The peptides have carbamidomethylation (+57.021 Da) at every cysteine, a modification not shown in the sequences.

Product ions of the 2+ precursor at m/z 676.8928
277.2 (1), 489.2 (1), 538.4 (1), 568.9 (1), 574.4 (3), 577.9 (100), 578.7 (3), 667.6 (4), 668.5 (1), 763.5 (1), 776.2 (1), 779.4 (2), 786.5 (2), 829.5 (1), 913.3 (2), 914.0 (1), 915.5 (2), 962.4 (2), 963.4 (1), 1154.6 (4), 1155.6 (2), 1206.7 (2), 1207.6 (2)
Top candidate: VVPAAELVNEAIK
Conf.: highly likely
PTMs: none
Molecular formula: C61H105N15O19
Neutral mass: 1351.771 Da
Order not shown by the fragments: P3-V8, N9-I12
Annotation: 574.4 = y5, 577.9 = y11++, 779.4 = b8, 1154.6 = y11, 1155.6 = y11 isotope, 1206.7 = b12

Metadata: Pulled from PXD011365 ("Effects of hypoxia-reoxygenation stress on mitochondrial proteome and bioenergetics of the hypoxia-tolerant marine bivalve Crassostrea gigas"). Organism(s): Magallana gigas. Conditions of this sample: material: gill mitochondria; extract: phosphoprotein-enriched mitochondrial proteins. Digestion was done with trypsin. Fragment masses are of low resolution, good to about 0.5 m/z.